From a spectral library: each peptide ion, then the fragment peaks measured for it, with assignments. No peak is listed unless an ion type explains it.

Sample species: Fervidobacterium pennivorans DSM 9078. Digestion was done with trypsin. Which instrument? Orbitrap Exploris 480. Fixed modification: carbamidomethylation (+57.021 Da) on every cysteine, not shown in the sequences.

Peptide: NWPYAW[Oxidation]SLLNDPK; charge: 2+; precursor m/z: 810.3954
129.102|576 = y1-H2O+
130.086|530 = y1-NH3+
147.113|1000 = y1+
159.091|291 = W immonium
244.165|311 = y2+
273.135|570 = a2+
301.129|124 = b2+
332.159|142 = int PYA
474.237|75 = int AW[Oxidation]SL
586.318|73 = y5+
786.437|71 = y7+
970.499|277 = y8-H2O+
988.517|98 = y8+
1059.540|134 = y9+
1222.610|67 = y10+
1319.664|224 = y11+
Match probability: 0.90

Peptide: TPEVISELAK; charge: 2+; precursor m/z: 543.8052
129.102|307 = y1-H2O+
130.086|213 = y1-NH3+
147.113|372 = y1+
171.113|716 = a2+
181.097|91 = b2-H2O+
199.071|42 = int SE-H2O
199.108|1000 = b2+
200.139|51 = y2-H2O+
201.123|167 = y2-NH3+
213.160|39 = int VI
217.082|67 = int SE
218.150|352 = y2+
227.103|756 = int PE
229.118|73 = int EV
300.154|31 = a3+
310.139|113 = b3-H2O+
312.156|61 = int ISE-H2O
324.190|41 = int EVI-H2O
326.171|331 = int PEV
328.150|436 = b3+
330.165|212 = int ISE
331.234|234 = y3+
342.202|34 = int EVI
399.227|102 = a4+
401.200|83 = int SELA
427.220|167 = b4+
429.236|99 = int EVIS
439.257|75 = int PEVI
443.250|55 = y4-NH3+
460.276|107 = y4+
484.276|79 = y9-H2O++
493.281|994 = y9++
534.803|42 = p-H2O++
535.303|42 = p-H2O++ isotope
547.307|536 = y5+
660.391|844 = y6+
738.367|67 = b7-H2O+
756.378|47 = b7+
759.460|899 = y7+
870.490|133 = y8-H2O+
888.503|992 = y8+
985.560|162 = y9+
Match probability: 0.99